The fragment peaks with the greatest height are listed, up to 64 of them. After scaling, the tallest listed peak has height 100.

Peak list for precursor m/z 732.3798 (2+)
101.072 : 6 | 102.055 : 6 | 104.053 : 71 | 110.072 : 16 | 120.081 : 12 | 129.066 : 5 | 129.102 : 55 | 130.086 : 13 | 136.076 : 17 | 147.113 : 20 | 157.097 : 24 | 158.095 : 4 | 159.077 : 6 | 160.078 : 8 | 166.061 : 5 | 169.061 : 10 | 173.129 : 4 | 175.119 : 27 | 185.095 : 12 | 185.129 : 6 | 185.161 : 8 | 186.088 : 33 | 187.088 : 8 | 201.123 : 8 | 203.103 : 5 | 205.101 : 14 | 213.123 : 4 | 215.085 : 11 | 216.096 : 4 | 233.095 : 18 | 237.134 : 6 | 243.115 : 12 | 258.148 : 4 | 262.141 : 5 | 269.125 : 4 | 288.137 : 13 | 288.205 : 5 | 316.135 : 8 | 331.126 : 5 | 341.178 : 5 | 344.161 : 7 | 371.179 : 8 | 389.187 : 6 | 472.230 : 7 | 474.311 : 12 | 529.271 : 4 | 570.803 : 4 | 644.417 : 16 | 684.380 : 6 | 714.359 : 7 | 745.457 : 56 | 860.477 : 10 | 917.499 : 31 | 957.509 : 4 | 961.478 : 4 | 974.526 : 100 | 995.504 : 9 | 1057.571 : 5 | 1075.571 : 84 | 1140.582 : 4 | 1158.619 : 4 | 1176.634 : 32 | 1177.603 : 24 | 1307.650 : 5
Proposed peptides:
#1 GVMTTGGDTGLSVIR [99%]
Formula: C60H106N18O22S; Calculated monoisotopic mass: 1462.7450 Da; Cleavages seen: 11 of 14; Protein: Nuclear pore membrane glycoprotein 210 (Nup210, P11654); Stretches of unproven order: G1-V2, G10-L11, S12-V13
Matched peaks: y10 974.526, y11 1075.571, imm(M) 104.053, y7 745.457, a2 129.102, y12 1176.634, y9 917.499, y1 175.119, b2 157.097, MT internal 233.095, y6 644.417, MT-28 internal 205.101, b3 288.137, y4 474.311, MT-18 internal 215.085, y8 860.477, b4-18 371.179, LS internal 201.123, b5-18 472.230, b4 389.187, TG internal 159.077, y2 288.205, y13 1307.650, TT internal 203.103, TGGD internal 331.126, y11-18 1057.571, y12-18 1158.619, TGG internal 216.096, y1-17 158.095, LS-28 internal 173.129, y10-17 957.509

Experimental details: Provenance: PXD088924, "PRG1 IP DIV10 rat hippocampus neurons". The sample was taken from Rattus norvegicus. Conditions of this sample: material: primary hippocampal neurons, immunoprecipitate; time: 10 days in vitro. Enzyme: trypsin. Which instrument? Q Exactive HF-X. Fragment peaks have been charge-reduced to 1+ wherever their charge could be determined.